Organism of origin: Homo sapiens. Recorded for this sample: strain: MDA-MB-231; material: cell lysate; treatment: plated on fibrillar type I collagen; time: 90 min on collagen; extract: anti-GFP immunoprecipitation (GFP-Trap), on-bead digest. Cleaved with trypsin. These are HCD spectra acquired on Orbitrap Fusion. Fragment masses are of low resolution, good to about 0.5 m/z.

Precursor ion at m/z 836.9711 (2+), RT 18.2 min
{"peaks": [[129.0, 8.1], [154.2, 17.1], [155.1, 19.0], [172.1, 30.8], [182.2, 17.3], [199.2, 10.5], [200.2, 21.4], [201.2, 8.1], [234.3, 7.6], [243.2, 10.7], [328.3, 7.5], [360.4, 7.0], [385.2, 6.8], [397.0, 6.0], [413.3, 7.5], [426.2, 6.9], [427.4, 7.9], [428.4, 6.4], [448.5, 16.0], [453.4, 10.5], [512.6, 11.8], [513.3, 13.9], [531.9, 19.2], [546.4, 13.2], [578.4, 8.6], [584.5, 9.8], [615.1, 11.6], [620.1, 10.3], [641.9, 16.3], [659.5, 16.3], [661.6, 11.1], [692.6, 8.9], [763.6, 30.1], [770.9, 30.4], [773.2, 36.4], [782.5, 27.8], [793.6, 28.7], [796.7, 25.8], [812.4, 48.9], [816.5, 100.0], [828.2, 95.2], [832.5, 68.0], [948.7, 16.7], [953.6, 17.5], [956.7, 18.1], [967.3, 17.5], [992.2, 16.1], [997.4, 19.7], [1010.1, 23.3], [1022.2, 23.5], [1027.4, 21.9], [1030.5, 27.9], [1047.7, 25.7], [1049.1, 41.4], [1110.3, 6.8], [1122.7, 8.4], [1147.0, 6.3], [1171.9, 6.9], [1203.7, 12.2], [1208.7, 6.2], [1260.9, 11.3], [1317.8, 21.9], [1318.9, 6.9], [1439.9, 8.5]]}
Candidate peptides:
  AGNLGGGVVTIERSKSK (confidence 99%)
Molecular formula: C70H125N23O24
Bonds covered: 8 of 16
From protein: Large ribosomal subunit protein eL22 (RPL22, P35268)
Taxon: Homo sapiens
Interpreted peaks: {"129.0": "b2", "234.3": "y2", "243.2": "b3", "328.3": "a4", "385.2": "a5", "413.3": "b5", "453.4": "b6-NH3", "659.5": "y13^2", "773.2": "y15^2", "828.2": "precursor-H2O^2", "948.7": "y8", "1030.5": "y9-NH3", "1047.7": "y9", "1203.7": "y11", "1260.9": "y12", "1317.8": "y13", "1318.9": "y13 M+1", "1439.9": "b15"}